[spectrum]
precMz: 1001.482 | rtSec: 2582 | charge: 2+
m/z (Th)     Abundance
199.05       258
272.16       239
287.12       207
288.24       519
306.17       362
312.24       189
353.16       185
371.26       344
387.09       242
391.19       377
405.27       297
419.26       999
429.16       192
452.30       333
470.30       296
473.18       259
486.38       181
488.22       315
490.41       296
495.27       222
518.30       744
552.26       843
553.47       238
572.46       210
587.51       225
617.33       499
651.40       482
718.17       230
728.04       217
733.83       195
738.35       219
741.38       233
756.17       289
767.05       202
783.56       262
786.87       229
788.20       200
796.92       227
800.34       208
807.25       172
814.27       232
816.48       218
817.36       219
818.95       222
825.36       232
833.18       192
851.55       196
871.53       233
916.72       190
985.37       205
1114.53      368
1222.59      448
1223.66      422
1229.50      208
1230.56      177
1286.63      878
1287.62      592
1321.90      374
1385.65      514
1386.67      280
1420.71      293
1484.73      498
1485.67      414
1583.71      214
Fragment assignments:
- 495.27: y5
- 552.26: y6
- 651.40: y7
- 814.27: y8
- 871.53: y9
- 985.37: y10
- 1114.53: y11
- 1229.50: y12
- 1286.63: y13
- 1385.65: y14
- 1484.73: y15
- 1583.71: y16
- 306.17: b3
- 419.26: b4
- 518.30: b5
- 617.33: b6
- 733.83: y15-18^2
- 783.56: y16-18^2
- 288.24: b3-18
- 490.41: a5
- 391.19: y4-17 or a4
- 1230.56: y12 isotope
- 1287.62: y13 isotope
- 1386.67: y14 isotope
- 1485.67: y15 isotope
Proposed peptide: FSALVVVGDENGYVGSGM(+15.99)GK - 99%
Modified residues: oxidation on M18 | Chemical formula: C87H136N22O30S | Theoretical neutral mass: 2000.9513 Da | Organism: Ruminiclostridium cellulolyticum | Precursor neutral mass: 2000.949 Da | Stretches of unproven order: F1-A3, S16-K20

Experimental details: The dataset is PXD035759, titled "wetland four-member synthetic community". Sample details: organism: Ruminiclostridium cellulolyticum + Desulfovibrio vulgaris + Methanospirillum hungatei + Methanosaeta concilii; strain: H10 + Hildenborough + JF-1 + GP6; material: cells (quad-culture cell pellet); medium: modified VM medium with 10 g/L cellulose. Protease: trypsin. Recorded with HCD fragmentation (instrument: LTQ Orbitrap Elite). The fragment scans are low resolution (about ±0.5 m/z).